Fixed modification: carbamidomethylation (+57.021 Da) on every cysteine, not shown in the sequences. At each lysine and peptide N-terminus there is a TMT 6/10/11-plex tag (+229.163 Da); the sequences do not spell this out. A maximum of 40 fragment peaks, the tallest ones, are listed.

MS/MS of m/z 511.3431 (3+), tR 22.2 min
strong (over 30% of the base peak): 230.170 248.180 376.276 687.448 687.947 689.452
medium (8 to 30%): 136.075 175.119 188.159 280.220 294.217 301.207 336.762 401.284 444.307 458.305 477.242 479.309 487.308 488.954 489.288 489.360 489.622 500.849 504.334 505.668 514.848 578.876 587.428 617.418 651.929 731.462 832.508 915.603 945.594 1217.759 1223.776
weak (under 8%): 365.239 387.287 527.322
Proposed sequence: KITNLQK
Conf.: tentative
Close rivals: KLTNLQK [tentative]
These differ only by I and L, which have the same mass.
Observed mass: 1531.007 Da
Annotation, assuming the first: 230.170 cleaved tag | 376.276 y1+ | 504.334 y2+ | 458.305 b4++ | 294.217 b1++ | 617.418 y3+ | 401.284 b3++ | 587.428 b1+ | 487.308 y2-NH3+ | 832.508 y5+ | 578.876 b6++ | 731.462 y4+ | 505.668 p-NH3+++ | 915.603 b4+ | 514.848 b5++ | 945.594 y6+

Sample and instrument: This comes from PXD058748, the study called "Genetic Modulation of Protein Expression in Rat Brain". This one is from Rattus norvegicus. Experimental condition: material: whole brain. Protease used: trypsin. MS2 spectra: HCD, acquired on Orbitrap Fusion.